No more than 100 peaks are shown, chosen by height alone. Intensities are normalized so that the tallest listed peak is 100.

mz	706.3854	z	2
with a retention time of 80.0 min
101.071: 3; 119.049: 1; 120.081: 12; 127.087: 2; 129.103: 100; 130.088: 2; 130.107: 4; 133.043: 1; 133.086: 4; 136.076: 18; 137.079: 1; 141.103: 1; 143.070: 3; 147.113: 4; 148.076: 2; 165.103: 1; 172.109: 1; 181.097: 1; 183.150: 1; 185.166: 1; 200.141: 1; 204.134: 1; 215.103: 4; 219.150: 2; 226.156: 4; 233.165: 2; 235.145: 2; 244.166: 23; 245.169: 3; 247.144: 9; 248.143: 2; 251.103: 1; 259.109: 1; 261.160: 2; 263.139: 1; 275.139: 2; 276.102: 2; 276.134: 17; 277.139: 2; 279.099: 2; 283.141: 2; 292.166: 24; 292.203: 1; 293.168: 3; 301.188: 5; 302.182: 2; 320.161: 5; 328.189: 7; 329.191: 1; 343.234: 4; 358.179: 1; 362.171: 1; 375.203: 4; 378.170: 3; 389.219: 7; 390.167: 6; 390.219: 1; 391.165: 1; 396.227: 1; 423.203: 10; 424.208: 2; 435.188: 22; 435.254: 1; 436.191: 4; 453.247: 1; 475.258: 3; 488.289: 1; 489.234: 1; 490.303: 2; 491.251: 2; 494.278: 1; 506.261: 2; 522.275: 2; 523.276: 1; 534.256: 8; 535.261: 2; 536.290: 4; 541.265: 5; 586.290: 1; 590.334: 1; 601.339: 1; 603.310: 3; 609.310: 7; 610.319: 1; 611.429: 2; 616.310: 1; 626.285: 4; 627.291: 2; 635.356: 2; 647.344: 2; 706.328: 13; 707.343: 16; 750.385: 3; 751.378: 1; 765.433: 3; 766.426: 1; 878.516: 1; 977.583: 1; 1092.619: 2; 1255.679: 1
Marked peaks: 147.11 y(1) | 244.17 y(2) | 343.23 y(3) | 490.30 y(4) | 765.43 y(6) | 878.52 y(7) | 977.58 y(8) | 1092.62 y(9) | 1255.68 y(10) | 320.16 b(2) | 435.19 b(3) | 534.26 b(4) | 647.34 b(5) | 130.09 y(1)-NH3 | 226.16 y(2)-H2O | 601.34 y(5)-NH3 | 129.10 a(1) | 292.17 a(2) | 506.26 a(4) | 215.10 int. DV | 219.15 int. FV-CO | 233.17 int. IF-CO | 247.14 int. FV | 251.10 int. YD-CO | 261.16 int. IF | 276.13 int. FQ | 279.10 int. YD | 328.19 int. DVI | 375.20 int. QFV | 378.17 int. YDV | 389.22 int. IFQ | 423.20 int. FQF | 475.26 int. DVIF | 488.29 int. VIFQ | 491.25 int. YDVI | 522.28 int. FQFV | 536.29 int. IFQF | 101.07 Q immonium | 120.08 F immonium | 136.08 Y immonium | 130.11 a(1) isotope | 137.08 Y immonium isotope | 245.17 y(2) isotope | 277.14 int. FQ isotope | 293.17 a(2) isotope | 329.19 int. DVI isotope | 390.22 int. IFQ isotope | 424.21 int. FQF isotope | 436.19 b(3) isotope | 523.28 int. FQFV isotope | 535.26 b(4) isotope
Hits:
1. (cam)-VYDVIFQFVPK [75%]

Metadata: Sample source (organism): Arabidopsis thaliana. The study follows Arabidopsis seed germination over 72 hours, from dry seed through 24, 36, 48, 60 and 72 hours after imbibition. It focuses on the heat-stable proteome, including late embryogenesis abundant proteins, alongside primary metabolites. Three biological replicates per time point were used for proteomics. The sample: strain: Col-0; genotype: wild type; extract: heat-stable protein fraction. The proteins were cleaved with trypsin. Run on Q Exactive HF, fragmented with HCD.